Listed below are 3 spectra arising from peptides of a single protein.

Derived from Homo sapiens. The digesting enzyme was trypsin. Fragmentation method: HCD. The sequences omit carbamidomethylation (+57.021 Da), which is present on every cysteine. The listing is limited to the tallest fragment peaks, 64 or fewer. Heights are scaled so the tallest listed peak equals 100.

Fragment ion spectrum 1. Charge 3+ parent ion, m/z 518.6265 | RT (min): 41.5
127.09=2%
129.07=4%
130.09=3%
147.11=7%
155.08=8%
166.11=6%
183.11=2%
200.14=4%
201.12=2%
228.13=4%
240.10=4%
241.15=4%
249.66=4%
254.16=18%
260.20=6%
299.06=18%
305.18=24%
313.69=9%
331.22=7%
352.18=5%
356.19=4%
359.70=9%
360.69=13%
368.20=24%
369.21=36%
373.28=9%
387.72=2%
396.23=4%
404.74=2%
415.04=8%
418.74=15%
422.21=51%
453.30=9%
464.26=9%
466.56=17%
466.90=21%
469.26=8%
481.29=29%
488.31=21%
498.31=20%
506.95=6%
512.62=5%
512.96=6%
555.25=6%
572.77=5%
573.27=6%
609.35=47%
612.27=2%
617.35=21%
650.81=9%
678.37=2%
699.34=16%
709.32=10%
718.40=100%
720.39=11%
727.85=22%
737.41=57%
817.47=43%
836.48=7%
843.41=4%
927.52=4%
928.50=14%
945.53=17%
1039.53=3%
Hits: {"RPNLQQVTEN(deam)LIK": "99%"}
Identified fragments:
127.09=2% "n/a"
129.07=4% "n/a"
130.09=3% "y1-NH3"
147.11=7% "y1"
155.08=8% "n/a"
166.11=6% "n/a"
183.11=2% "int VT-H2O"
200.14=4% "int NL-CO"
201.12=2% "int VT"
228.13=4% "int NL"
240.10=4% "n/a"
241.15=4% "b4 2+"
249.66=4% "n/a"
254.16=18% "b2"
260.20=6% "y2"
299.06=18% "n/a"
305.18=24% "b5 2+"
313.69=9% "n/a"
331.22=7% "n/a"
352.18=5% "n/a"
356.19=4% "int NLQ"
359.70=9% "y6 2+"
360.69=13% "b6-NH3 2+"
368.20=24% "b3"
369.21=36% "b6 2+"
373.28=9% "y3"
387.72=2% "n/a"
396.23=4% "y10 3+"
404.74=2% "n/a"
415.04=8% "n/a"
418.74=15% "b7 2+"
422.21=51% "n/a"
453.30=9% "a4"
464.26=9% "b4-NH3"
466.56=17% "n/a"
466.90=21% "n/a"
469.26=8% "b8 2+"
481.29=29% "b4"
488.31=21% "y4"
498.31=20% "n/a"
506.95=6% "n/a"
512.62=5% "precursor-H2O 3+"
512.96=6% "precursor-H2O 3+ isotope"
555.25=6% "n/a"
572.77=5% "n/a"
573.27=6% "n/a"
609.35=47% "b5"
612.27=2% "n/a"
617.35=21% "y5"
650.81=9% "n/a"
678.37=2% "n/a"
699.34=16% "n/a"
709.32=10% "n/a"
718.40=100% "y6"
720.39=11% "n/a"
727.85=22% "n/a"
737.41=57% "b6"
817.47=43% "y7"
836.48=7% "b7"
843.41=4% "n/a"
927.52=4% "y8-H2O"
928.50=14% "y8-NH3"
945.53=17% "y8"
1039.53=3% "n/a"

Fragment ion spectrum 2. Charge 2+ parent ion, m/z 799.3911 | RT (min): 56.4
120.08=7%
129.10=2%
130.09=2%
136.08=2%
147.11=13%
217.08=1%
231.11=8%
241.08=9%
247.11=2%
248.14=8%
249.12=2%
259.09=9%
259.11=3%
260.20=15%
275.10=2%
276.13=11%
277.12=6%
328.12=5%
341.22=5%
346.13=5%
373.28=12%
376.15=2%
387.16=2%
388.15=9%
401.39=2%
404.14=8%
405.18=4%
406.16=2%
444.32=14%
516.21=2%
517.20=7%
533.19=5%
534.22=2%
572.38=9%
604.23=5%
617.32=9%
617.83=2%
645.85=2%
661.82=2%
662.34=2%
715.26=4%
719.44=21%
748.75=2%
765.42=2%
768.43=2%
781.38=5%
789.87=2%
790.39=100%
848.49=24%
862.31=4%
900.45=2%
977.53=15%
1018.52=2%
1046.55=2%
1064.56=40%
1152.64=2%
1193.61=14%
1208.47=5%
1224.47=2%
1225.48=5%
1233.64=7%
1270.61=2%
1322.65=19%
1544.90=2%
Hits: {"QFEESEEFQALLK": "99%"}
Identified fragments:
120.08=7% "immonium F"
129.10=2% "y1-H2O"
130.09=2% "y1-NH3"
136.08=2% "n/a"
147.11=13% "y1"
217.08=1% "int ES"
231.11=8% "n/a"
241.08=9% "int EE-H2O"
247.11=2% "n/a"
248.14=8% "a2"
249.12=2% "int FE-CO"
259.09=9% "int EE"
259.11=3% "n/a"
260.20=15% "y2"
275.10=2% "n/a"
276.13=11% "b2"
277.12=6% "int FE"
328.12=5% "int EES-H2O"
341.22=5% "n/a"
346.13=5% "int EES"
373.28=12% "y3"
376.15=2% "n/a"
387.16=2% "b3-H2O"
388.15=9% "b3-NH3"
401.39=2% "n/a"
404.14=8% "n/a"
405.18=4% "b3"
406.16=2% "n/a"
444.32=14% "y4"
516.21=2% "b4-H2O"
517.20=7% "b4-NH3"
533.19=5% "n/a"
534.22=2% "b4"
572.38=9% "y5"
604.23=5% "b5-NH3"
617.32=9% "n/a"
617.83=2% "n/a"
645.85=2% "n/a"
661.82=2% "y11 2+"
662.34=2% "n/a"
715.26=4% "n/a"
719.44=21% "y6"
748.75=2% "n/a"
765.42=2% "n/a"
768.43=2% "n/a"
781.38=5% "n/a"
789.87=2% "n/a"
790.39=100% "precursor-H2O 2+"
848.49=24% "y7"
862.31=4% "b7-NH3"
900.45=2% "n/a"
977.53=15% "y8"
1018.52=2% "n/a"
1046.55=2% "y9-H2O"
1064.56=40% "y9"
1152.64=2% "n/a"
1193.61=14% "y10"
1208.47=5% "b10-NH3"
1224.47=2% "n/a"
1225.48=5% "n/a"
1233.64=7% "n/a"
1270.61=2% "n/a"
1322.65=19% "y11"
1544.90=2% "n/a"

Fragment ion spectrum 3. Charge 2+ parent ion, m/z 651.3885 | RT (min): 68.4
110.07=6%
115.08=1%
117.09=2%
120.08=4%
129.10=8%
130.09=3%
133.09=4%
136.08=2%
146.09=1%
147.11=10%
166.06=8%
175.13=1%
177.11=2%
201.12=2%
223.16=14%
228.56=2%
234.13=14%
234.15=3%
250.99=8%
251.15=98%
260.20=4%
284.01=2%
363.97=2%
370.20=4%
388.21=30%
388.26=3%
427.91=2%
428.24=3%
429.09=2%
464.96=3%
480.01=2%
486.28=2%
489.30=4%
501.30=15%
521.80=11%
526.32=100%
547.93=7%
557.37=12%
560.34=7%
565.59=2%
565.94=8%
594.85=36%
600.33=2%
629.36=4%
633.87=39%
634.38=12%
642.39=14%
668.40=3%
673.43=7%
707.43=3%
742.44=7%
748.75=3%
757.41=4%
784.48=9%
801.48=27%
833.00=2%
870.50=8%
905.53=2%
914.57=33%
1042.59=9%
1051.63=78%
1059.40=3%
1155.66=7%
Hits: {"LHHIQIATGAIK": "99%"}
Identified fragments:
110.07=6% "immonium H"
115.08=1% "n/a"
117.09=2% "n/a"
120.08=4% "n/a"
129.10=8% "y1-H2O"
130.09=3% "y1-NH3"
133.09=4% "n/a"
136.08=2% "n/a"
146.09=1% "n/a"
147.11=10% "y1"
166.06=8% "n/a"
175.13=1% "n/a"
177.11=2% "n/a"
201.12=2% "n/a"
223.16=14% "a2"
228.56=2% "n/a"
234.13=14% "n/a"
234.15=3% "n/a"
250.99=8% "n/a"
251.15=98% "b2"
260.20=4% "y2"
284.01=2% "n/a"
363.97=2% "n/a"
370.20=4% "b3-H2O"
388.21=30% "b3"
388.26=3% "y4"
427.91=2% "n/a"
428.24=3% "n/a"
429.09=2% "n/a"
464.96=3% "n/a"
480.01=2% "n/a"
486.28=2% "b9 2+"
489.30=4% "y5"
501.30=15% "b4"
521.80=11% "b10 2+"
526.32=100% "y10 2+"
547.93=7% "n/a"
557.37=12% "n/a"
560.34=7% "y6"
565.59=2% "n/a"
565.94=8% "n/a"
594.85=36% "y11 2+"
600.33=2% "n/a"
629.36=4% "b5"
633.87=39% "n/a"
634.38=12% "n/a"
642.39=14% "precursor-H2O 2+"
668.40=3% "n/a"
673.43=7% "y7"
707.43=3% "n/a"
742.44=7% "b6"
748.75=3% "n/a"
757.41=4% "n/a"
784.48=9% "n/a"
801.48=27% "y8"
833.00=2% "n/a"
870.50=8% "n/a"
905.53=2% "n/a"
914.57=33% "y9"
1042.59=9% "b10"
1051.63=78% "y10"
1059.40=3% "n/a"
1155.66=7% "b11"

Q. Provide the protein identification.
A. BMP/retinoic acid-inducible neural-specific protein 2 (BRINP2, Q9C0B6).

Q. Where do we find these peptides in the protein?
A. RPNLQQVTENLIK (128-140), LHHIQIATGAIK (212-223), QFEESEEFQALLK (333-345).

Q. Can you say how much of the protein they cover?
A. The peptides cover 38 of the 783 residues, i.e. 5%.